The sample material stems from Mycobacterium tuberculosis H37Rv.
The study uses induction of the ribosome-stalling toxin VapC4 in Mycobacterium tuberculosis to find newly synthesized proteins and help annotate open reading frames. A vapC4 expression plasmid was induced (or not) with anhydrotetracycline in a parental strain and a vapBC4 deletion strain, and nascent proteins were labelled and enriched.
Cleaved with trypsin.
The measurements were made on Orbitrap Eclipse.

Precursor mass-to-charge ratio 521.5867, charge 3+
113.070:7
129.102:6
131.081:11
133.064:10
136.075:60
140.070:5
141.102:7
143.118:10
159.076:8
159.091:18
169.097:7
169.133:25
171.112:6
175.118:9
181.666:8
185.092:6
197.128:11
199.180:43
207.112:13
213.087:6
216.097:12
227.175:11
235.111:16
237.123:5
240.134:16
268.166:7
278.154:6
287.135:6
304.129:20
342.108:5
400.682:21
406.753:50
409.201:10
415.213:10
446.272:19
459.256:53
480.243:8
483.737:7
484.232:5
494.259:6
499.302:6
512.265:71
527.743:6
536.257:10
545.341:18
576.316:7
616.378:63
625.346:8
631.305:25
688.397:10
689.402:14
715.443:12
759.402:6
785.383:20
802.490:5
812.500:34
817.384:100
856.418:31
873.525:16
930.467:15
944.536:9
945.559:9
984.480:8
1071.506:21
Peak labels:
512.265  y4
136.075  imm(Y)
856.418  y7
1071.506  y9
785.383  y6
304.129  b3-H2O
131.081  a2
536.257  y9++
415.213  y3
159.076  b2
625.346  y5
984.480  y8
278.154  y2
287.135  internal-SQA
129.102  y1-H2O
527.743  y9-NH3++
484.232  y8-NH3++
Ranking:
  GTYAVSQAC[+57.0215]IPHMK: firm
Formula: C67H107N19O20S2
Calculated monoisotopic mass: 1561.7381 Da
Mass error: +0.1 ppm
Matched intensity: 28%
Bond coverage: 9 of 13
Protein match: Possible iron-regulated short-chain dehydrogenase/reductase (Rv3224, O05842)
Location: 123-136
Observed mass: 1561.738 Da
Order taken from the database: G1-T2, Y3-V5, M13-K14
Probable co-eluting peptide: ETPVAVALSR, 2+, precursor 521.80. Ions: y1 175.118, y4 446.272, y5 545.341, y6 616.378, y7 715.443, y8 812.500